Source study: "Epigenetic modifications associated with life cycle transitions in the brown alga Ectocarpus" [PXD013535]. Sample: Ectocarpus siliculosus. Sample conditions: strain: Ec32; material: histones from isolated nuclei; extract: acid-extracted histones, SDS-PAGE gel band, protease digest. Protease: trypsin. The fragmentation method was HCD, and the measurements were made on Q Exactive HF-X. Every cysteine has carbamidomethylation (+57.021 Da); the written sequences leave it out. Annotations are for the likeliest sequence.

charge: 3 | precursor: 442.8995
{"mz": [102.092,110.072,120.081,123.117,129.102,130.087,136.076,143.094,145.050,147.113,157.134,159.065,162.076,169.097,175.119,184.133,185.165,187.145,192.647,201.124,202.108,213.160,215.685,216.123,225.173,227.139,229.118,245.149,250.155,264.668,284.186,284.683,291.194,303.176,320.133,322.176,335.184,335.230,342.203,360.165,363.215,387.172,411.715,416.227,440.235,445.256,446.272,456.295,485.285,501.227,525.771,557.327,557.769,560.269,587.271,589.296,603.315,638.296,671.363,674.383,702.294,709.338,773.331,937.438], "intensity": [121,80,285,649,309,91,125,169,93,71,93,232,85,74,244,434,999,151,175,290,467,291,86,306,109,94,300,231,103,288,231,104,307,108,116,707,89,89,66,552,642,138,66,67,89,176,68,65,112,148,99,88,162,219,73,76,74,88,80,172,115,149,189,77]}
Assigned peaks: 175.119 = y1 | 303.176 = y2 | 440.235 = y3 | 587.271 = y4 | 702.294 = y5 | 773.331 = y6 | 387.172 = y6²⁺ | 501.227 = y8²⁺ | 557.769 = y9²⁺ | 213.160 = b2 | 638.296 = y5-CH4SO | 709.338 = y6-CH4SO | 525.771 = y9-CH4SO²⁺ | 185.165 = a2 | 342.203 = internal LDL | 110.072 = Imm-H
Candidate: LVLDLADM(+15.99)HQR
Reliability: very strong
Not ruled out: none
Precursor error: +0.4 ppm
Intensity explained: 24%
Backbone bonds with an ion: 8 of 10
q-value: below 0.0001
Protein match: Proteasome subunit alpha type (Esi_0022_0053, D8LID9)
Observed mass: 1325.677 Da